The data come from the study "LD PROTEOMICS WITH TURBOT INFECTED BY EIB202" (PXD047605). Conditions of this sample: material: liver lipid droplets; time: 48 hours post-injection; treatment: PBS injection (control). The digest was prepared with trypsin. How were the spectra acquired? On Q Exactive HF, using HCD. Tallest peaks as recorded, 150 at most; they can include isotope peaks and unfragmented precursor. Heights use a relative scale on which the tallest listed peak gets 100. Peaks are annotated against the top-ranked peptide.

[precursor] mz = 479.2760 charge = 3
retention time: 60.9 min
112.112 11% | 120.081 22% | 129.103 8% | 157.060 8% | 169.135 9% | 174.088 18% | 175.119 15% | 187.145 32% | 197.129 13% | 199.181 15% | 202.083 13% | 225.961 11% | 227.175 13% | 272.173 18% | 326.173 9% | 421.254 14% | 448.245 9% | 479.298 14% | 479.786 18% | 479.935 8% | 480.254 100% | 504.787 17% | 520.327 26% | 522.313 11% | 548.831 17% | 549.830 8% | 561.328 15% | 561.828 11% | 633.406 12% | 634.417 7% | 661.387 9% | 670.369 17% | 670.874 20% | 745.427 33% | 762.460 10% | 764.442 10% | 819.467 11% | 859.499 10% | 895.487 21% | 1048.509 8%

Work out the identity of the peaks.
y1 +R at 175.119; y2 +P at 272.173; y4 +HL at 522.313; y6 +EL at 764.442; y7 +M at 895.487; y7++ at 448.245; y8++ +L at 504.787; y9++ +L at 561.328; y11++ +SI at 661.387; b2 +NS at 202.083; a2 at 174.088; y9++ M+1 at 561.828

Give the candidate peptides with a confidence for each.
{"NSILLMELHLPR": "99%"}

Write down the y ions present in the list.
y1, y2, y4, y6, y7, y8, y9 and y11.

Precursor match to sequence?
The theoretical value, m/z 479.2745, yields a relative error of +3.1 ppm.

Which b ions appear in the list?
b2.

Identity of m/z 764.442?
At m/z 764.442: y6, corresponding to the last 6 residues (ELHLPR), charge 1+.